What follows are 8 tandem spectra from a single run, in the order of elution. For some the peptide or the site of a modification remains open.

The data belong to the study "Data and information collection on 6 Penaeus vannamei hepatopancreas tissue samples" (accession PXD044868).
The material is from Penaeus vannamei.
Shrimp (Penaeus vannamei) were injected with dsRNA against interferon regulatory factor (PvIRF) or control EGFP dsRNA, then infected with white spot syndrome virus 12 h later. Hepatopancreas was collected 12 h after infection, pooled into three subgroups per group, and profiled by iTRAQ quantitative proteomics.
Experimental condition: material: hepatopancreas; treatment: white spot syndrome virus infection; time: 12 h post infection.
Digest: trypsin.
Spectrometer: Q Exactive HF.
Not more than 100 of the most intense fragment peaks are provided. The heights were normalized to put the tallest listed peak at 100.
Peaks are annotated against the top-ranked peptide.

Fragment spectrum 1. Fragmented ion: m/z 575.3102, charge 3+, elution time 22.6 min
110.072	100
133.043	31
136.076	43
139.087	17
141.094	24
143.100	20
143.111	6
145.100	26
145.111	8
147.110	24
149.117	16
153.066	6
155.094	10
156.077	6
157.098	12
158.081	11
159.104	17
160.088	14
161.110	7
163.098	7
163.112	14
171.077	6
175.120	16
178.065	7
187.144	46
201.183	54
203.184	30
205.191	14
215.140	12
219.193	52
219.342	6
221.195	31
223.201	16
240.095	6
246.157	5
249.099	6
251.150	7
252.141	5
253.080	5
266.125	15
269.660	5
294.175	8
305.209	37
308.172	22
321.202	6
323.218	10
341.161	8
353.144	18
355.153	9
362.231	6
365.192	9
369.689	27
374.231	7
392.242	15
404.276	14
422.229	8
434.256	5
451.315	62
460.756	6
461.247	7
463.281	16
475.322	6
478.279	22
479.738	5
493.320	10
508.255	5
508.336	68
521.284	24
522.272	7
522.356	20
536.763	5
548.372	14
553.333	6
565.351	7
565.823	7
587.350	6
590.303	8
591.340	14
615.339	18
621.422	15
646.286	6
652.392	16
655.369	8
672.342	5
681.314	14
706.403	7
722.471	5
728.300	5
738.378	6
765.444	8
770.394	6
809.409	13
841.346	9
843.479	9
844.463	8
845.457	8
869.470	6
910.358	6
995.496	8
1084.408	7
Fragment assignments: 451.32: y1+ +K[iTRAQ8plex], 565.35: y2+ +N, 652.39: y3+ +S, 591.34: b3+ +[iTRAQ8plex]-TAN, 738.38: b4+ +M[Oxidation], 809.41: b5+ +A, 136.08: imm. Y
Likeliest peptide: [iTRAQ8plex]-TANM[Oxidation]AYVSNK[iTRAQ8plex] selected as M+1, 55%

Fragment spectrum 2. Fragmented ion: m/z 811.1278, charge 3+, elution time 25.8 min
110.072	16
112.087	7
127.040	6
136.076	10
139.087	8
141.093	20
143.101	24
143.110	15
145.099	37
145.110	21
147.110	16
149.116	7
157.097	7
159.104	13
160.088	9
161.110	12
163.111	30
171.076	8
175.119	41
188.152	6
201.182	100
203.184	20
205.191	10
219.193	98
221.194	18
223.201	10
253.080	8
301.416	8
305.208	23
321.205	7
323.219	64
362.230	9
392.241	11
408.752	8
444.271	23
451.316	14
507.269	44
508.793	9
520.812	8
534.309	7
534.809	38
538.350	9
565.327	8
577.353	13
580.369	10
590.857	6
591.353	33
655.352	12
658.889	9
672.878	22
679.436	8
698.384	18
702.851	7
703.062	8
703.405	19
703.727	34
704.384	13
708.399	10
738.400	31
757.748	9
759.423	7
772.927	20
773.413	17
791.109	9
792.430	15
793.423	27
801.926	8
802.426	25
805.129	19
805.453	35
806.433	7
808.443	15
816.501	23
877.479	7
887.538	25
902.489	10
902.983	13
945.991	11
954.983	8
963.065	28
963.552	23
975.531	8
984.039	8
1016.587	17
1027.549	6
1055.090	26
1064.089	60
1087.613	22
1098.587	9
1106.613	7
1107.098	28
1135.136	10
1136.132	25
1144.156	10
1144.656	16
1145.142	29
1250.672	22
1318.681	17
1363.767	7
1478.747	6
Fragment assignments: no assignments
Likeliest peptide: unknown

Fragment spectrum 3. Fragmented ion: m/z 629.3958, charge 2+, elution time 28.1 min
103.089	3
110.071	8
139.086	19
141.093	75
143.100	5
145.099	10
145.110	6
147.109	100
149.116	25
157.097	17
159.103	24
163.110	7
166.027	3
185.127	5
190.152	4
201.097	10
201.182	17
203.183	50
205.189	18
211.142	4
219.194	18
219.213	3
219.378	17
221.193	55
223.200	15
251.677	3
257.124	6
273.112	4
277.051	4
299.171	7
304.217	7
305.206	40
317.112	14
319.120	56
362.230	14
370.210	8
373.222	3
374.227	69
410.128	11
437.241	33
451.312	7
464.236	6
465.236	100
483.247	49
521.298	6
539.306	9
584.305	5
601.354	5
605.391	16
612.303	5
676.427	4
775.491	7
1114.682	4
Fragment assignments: 451.31: y1+ +K[iTRAQ8plex], 605.39: y3+ +PG, 676.43: y4+ +A, 775.49: y5+ +V, 185.13: b2+ +IA, 299.17: b3+ +N, 370.21: b4+ +A
Likeliest peptide: IANAIVAPGK[iTRAQ8plex], 85%
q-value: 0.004

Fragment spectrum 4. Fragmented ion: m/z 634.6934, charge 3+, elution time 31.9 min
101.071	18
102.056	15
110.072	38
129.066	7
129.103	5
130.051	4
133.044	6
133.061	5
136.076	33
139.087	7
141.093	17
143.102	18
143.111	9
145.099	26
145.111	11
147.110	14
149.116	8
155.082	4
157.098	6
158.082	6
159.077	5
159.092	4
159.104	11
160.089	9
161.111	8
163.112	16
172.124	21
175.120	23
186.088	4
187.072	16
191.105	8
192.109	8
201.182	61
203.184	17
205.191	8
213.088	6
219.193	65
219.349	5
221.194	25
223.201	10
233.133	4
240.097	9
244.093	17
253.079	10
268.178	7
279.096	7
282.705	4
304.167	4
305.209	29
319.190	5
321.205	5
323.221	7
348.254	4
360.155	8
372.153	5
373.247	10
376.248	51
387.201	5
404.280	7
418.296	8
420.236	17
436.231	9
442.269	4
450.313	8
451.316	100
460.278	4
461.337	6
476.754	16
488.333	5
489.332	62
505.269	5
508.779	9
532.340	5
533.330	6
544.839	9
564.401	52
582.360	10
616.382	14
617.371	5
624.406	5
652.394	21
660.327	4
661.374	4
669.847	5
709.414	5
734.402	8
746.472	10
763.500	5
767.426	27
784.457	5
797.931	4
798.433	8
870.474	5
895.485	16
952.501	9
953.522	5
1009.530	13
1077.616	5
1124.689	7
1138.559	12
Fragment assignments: 451.32: y1+ +K[iTRAQ8plex], 564.40: y2+ +L, 282.71: y2++, 763.50: y4+ +QA, 376.25: b1+ +[iTRAQ8plex]-A, 489.33: b2+ +I, 652.39: b3+ +Y, 767.43: b4+ +D, 895.49: b5+ +Q, 952.50: b6+ +G, 1009.53: b7+ +G, 1138.56: b8+ +E, 746.47: y4-NH3+, 348.25: a1+, 461.34: a2+, 624.41: a3+, 244.09: internal-GGE, 372.15: internal-QGGE, 101.07: imm. Q, 102.06: imm. E, 136.08: imm. Y, 305.21: tag ion
Likeliest peptide: [iTRAQ8plex]-AIYDQGGEQALK[iTRAQ8plex] selected as M+1, 99%
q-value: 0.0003 | Protein: Heat shock protein 40 (C7M84_005222, A0A3G2YPU5)

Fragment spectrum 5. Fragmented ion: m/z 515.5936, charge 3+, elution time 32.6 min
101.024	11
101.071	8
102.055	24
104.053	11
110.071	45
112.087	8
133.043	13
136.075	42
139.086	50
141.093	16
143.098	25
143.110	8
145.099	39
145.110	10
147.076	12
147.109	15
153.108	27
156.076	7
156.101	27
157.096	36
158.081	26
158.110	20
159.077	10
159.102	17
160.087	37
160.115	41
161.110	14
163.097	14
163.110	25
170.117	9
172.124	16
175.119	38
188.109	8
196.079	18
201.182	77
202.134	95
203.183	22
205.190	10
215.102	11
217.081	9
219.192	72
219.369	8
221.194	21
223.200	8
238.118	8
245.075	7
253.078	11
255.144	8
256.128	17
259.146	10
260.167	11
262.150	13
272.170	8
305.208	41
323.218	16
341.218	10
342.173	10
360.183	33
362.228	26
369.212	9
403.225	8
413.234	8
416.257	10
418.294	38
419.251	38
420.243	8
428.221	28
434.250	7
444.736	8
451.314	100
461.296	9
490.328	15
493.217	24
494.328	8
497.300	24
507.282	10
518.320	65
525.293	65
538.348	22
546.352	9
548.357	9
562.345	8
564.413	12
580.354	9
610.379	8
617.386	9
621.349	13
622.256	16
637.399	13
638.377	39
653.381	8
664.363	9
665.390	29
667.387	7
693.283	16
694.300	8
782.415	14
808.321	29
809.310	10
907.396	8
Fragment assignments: 175.12: y1+ +R, 262.15: y2+ +S, 493.22: y4+ +AC[Carbamidomethyl], 622.26: y5+ +E, 693.28: y6+ +A, 808.32: y7+ +N[Deamidated], 907.40: y8+ +V, 362.23: b1+ +[iTRAQ8plex]-G, 525.29: b2+ +Y, 638.38: b3+ +I, 507.28: b2-H2O+, 497.30: a2+, 610.38: a3+, 102.06: imm. E, 112.09: imm. R-NH3, 133.04: imm. C(cam), 136.08: imm. Y, 305.21: tag ion
Likeliest peptide: [iTRAQ8plex]-GYIVN[Deamidated]AEAC[Carbamidomethyl]SR, 99%
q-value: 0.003

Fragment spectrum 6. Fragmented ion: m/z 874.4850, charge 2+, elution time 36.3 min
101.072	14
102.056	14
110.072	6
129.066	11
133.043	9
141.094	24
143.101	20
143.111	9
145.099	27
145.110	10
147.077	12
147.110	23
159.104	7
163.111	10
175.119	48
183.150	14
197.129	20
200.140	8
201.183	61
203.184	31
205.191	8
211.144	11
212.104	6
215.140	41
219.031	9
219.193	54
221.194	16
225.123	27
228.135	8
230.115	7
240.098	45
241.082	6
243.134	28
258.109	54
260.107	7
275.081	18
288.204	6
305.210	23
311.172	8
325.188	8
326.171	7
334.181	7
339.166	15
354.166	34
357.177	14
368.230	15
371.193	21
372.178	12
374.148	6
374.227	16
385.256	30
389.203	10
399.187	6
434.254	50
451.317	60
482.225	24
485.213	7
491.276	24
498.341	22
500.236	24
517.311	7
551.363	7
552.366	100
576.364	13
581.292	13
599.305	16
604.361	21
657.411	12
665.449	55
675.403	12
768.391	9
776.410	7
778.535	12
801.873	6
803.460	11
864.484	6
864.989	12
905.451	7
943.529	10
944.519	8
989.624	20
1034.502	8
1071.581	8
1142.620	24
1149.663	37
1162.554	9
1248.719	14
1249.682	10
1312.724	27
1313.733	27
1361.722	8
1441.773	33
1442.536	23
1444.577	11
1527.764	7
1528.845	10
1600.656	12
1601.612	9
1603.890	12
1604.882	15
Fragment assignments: 175.12: y1+ +R, 288.20: y2+ +I, 385.26: y3+ +P, 498.34: y4+ +I, 943.53: y8+, 1071.58: y9+ +Q, 1142.62: y10+ +A, 1312.72: y12+ +GI, 434.25: b1+ +[iTRAQ8plex]-E, 491.28: b2+ +G, 604.36: b3+ +I, 675.40: b4+ +A, 803.46: b5+ +Q, 1361.72: b10+, 368.23: y3-NH3+, 576.36: a3+, 864.48: precursor-H2O++, 371.19: internal-QEI, 101.07: imm. Q, 102.06: imm. E, 864.99: precursor-H2O++ iso1, 1313.73: y12+ iso1
Likeliest peptide: [iTRAQ8plex]-EGIAQSTQEIPIR selected as M+2, 99%
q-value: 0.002

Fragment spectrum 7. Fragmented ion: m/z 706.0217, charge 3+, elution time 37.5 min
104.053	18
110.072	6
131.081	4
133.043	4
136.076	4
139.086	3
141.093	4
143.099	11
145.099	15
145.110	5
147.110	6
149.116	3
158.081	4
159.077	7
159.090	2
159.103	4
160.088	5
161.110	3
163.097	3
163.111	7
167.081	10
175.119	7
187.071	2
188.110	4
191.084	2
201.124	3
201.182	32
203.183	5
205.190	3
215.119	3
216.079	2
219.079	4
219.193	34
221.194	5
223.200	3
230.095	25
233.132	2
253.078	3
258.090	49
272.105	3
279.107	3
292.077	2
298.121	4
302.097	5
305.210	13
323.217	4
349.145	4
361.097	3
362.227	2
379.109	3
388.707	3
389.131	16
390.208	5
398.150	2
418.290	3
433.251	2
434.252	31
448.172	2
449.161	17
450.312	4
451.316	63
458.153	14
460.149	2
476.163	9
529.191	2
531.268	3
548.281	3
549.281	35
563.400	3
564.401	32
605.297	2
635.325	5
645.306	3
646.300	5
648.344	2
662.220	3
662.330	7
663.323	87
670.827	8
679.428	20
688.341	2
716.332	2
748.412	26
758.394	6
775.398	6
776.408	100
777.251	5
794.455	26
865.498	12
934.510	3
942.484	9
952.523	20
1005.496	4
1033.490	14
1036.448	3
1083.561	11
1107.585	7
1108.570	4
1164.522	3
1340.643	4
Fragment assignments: 451.32: y1+ +K[iTRAQ8plex], 564.40: y2+ +L, 679.43: y3+ +D, 794.46: y4+ +D, 865.50: y5+ +A, 433.25: y5++, 952.52: y6+ +S, 1083.56: y7+ +M, 1340.64: y9+ +PC[Carbamidomethyl], 670.83: y9++, 434.25: b1+ +[iTRAQ8plex]-E, 549.28: b2+ +N[Deamidated], 663.32: b3+ +N, 776.41: b4+ +I, 1033.49: b6+ +PC[Carbamidomethyl], 1164.52: b7+ +M, 934.51: y6-H2O+, 531.27: b2-H2O+, 646.30: b3-NH3+, 758.39: b4-H2O+, 635.33: a3+, 748.41: a4+, 1005.50: a6+, 131.08: internal-SA-CO, 159.08: internal-SA, 187.07: internal-AD, 191.08: internal-MS-CO, 219.08: internal-MS, 230.10: internal-PC[Carbamidomethyl]-CO, 258.09: internal-PC[Carbamidomethyl], 292.08: internal-C[Carbamidomethyl]M, 302.10: internal-ADD, 361.10: internal-C[Carbamidomethyl]MS-H2O, 379.11: internal-C[Carbamidomethyl]MS, 389.13: internal-PC[Carbamidomethyl]M, 476.16: internal-PC[Carbamidomethyl]MS, 104.05: imm. M, 133.04: imm. C(cam), 305.21: tag ion
Likeliest peptide: [iTRAQ8plex]-EN[Deamidated]NIPC[Carbamidomethyl]MSADDLK[iTRAQ8plex], 98%
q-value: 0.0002 | Protein: Ribosomal protein (C7M84_018665, A0A3R7PEP7)

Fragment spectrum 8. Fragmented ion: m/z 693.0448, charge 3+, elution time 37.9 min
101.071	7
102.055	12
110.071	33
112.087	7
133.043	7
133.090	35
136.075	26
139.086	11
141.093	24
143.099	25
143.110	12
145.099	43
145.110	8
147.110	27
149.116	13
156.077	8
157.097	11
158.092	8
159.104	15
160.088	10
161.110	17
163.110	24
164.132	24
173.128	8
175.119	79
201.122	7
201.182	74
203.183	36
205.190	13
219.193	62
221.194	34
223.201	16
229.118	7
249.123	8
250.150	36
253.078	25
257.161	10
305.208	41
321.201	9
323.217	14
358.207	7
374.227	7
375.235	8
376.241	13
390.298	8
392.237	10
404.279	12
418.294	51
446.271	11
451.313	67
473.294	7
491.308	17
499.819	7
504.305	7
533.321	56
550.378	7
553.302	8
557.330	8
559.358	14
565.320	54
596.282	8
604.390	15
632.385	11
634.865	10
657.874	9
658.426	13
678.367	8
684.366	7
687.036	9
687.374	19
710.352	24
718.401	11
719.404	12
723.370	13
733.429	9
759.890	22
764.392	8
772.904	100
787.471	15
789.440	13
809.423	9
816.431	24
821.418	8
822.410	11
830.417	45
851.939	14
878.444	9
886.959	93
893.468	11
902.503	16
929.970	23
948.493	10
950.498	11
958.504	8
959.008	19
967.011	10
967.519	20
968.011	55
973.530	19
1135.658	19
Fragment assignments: 175.12: y1+ +R, 375.24: y3+ +TV, 446.27: y4+ +A, 559.36: y5+ +L, 658.43: y6+ +V, 787.47: y7+ +E, 973.53: y9+ +GE, 565.32: y10++ +R, 723.37: y13++ +SNN[Deamidated], 772.90: y14++ +V, 830.42: y15++ +D, 418.29: b1+ +[iTRAQ8plex]-I, 533.32: b2+ +D, 948.49: b6+, 710.35: b10++, 759.89: b11++ +V, 816.43: b12++ +L, 158.09: y1-NH3+, 257.16: y2-NH3+, 358.21: y3-NH3+, 321.20: y6-NH3++, 764.39: y14-NH3++, 821.42: y15-H2O++, 893.47: b14-H2O++, 390.30: a1+, 687.04: precursor-H2O+++, 687.37: precursor-NH3+++, 102.06: imm. E, 112.09: imm. R-NH3
Likeliest peptide: [iTRAQ8plex]-IDVSNN[Deamidated]RGEEVLATVR, 98%
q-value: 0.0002